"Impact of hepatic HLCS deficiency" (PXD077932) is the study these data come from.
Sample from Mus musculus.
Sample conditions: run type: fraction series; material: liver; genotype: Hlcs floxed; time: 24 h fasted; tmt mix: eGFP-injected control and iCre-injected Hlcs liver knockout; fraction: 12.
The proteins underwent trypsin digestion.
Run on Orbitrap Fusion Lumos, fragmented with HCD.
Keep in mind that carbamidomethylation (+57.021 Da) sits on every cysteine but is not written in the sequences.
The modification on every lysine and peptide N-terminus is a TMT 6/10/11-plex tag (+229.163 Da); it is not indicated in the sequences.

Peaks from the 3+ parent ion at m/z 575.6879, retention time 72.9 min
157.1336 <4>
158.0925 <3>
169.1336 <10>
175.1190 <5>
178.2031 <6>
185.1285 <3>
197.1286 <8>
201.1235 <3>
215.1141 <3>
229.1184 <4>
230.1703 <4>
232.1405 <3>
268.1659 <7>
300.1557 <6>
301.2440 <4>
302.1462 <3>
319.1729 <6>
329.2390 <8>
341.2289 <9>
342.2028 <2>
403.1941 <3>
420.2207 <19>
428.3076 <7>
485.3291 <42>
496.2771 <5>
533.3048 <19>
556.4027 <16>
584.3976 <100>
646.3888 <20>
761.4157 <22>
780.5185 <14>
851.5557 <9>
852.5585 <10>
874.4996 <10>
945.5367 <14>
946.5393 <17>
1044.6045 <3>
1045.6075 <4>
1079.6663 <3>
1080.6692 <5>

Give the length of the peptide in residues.
The peptide has 15 residues.

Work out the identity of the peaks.
175.1190 = y1 +R, 232.1405 = y2 +G, 319.1729 = y3 +S, 420.2207 = y4 +T, 533.3048 = y5 +I, 646.3888 = y6 +L, 761.4157 = y7 +D, 874.4996 = y8 +L, 945.5367 = y9 +A, 1044.6045 = y10 +V, 329.2390 = b1 +V, 428.3076 = b2 +V, 485.3291 = b3 +G, 584.3976 = b4 +V, 780.5185 = b6 +PV, 851.5557 = b7 +A, 1079.6663 = b9 +LD, 158.0925 = y1-NH3, 215.1141 = y2-NH3, 302.1462 = y3-NH3, 403.1941 = y4-NH3, 301.2440 = a1, 556.4027 = a4, 157.1336 = internal AL-CO, 169.1336 = internal VP-CO, 185.1285 = internal AL, 197.1286 = internal VP, 201.1235 = internal LD-CO, 229.1184 = internal LD, 268.1659 = internal PVA, 300.1557 = internal ALD, 342.2028 = internal LDL, 496.2771 = internal PVALD, 230.1703 = whole tag

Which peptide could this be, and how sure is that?
VVGVPVALDLITSGR
Match confidence: high, 99%